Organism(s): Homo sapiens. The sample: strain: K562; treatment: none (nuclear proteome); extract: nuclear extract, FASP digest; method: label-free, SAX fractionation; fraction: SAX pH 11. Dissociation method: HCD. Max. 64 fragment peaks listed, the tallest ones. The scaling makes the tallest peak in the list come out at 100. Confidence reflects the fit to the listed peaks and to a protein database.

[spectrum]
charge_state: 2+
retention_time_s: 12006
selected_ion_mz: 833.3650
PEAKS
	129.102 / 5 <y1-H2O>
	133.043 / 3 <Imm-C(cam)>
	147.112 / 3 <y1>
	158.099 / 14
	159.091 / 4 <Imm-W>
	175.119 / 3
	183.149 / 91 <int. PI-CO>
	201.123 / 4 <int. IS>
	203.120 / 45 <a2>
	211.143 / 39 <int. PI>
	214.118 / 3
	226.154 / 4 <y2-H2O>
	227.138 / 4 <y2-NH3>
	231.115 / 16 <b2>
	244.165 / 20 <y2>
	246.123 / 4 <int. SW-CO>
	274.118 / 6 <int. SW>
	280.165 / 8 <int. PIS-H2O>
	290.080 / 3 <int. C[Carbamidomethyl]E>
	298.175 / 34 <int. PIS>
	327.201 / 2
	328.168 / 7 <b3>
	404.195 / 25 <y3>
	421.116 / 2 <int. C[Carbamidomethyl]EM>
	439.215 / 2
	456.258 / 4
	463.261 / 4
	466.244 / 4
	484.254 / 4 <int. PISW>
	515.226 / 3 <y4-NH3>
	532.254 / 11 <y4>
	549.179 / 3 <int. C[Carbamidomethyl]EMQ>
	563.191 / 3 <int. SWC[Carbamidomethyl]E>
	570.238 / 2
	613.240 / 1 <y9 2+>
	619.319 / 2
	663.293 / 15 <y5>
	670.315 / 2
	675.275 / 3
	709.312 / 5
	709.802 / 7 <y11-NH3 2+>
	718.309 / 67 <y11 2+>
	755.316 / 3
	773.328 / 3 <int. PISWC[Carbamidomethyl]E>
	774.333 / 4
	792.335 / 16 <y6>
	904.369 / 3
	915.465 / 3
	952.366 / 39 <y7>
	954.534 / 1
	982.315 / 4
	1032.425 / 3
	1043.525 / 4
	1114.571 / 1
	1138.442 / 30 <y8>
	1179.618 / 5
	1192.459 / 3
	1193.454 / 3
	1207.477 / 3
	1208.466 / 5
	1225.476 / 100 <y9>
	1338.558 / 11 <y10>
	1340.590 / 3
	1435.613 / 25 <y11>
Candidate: MVPISWC[Carbamidomethyl]EMQC[Carbamidomethyl]PK, very high, 99%
Modifications: carbamidomethylation on C7 and carbamidomethylation on C11; Formula: C71H112N18O20S4; Precursor mass error: -1.7 ppm; Matched intensity: 87%; Protein's organism: Homo sapiens; Precursor neutral mass: 1664.715 Da; Order not fixed by the main ion series: M1-V2